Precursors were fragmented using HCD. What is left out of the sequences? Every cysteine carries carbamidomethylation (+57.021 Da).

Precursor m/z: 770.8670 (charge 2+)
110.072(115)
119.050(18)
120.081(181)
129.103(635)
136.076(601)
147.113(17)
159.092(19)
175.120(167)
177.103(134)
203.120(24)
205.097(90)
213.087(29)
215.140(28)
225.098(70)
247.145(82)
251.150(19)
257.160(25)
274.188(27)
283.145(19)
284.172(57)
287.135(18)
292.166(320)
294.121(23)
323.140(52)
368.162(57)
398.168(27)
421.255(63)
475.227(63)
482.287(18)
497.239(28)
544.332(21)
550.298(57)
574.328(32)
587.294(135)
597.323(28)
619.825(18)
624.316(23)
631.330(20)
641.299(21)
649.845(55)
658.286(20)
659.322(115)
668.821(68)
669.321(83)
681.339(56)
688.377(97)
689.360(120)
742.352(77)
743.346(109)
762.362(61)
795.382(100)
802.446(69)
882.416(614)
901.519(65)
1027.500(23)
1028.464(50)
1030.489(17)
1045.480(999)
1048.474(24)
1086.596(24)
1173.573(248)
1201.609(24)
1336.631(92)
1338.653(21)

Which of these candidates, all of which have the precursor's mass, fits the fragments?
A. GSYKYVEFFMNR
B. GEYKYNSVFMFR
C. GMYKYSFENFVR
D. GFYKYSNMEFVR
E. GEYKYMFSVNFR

GFYKYSNMEFVR, listed as D.

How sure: 99%
Matched peaks: y(1) = 175.12 | y(2) = 274.19 | y(3) = 421.26 | y(4) = 550.30 | y(5) = 681.34 | y(6) = 795.38 | y(7) = 882.42 | y(8) = 1045.48 | y(9) = 1173.57 | y(9)^2+ = 587.29 | y(10) = 1336.63 | y(10)^2+ = 668.82 | y(11)^2+ = 742.35 | b(2) = 205.10 | b(3) = 368.16 | b(5) = 659.32 | y(2)-17 = 257.16 | a(2) = 177.10 | p-17^2+ = 762.36 | internal-FV = 247.15 | internal-YK = 292.17 | F immonium = 120.08 | Y immonium = 136.08 | y(10)^2+ M+1 = 669.32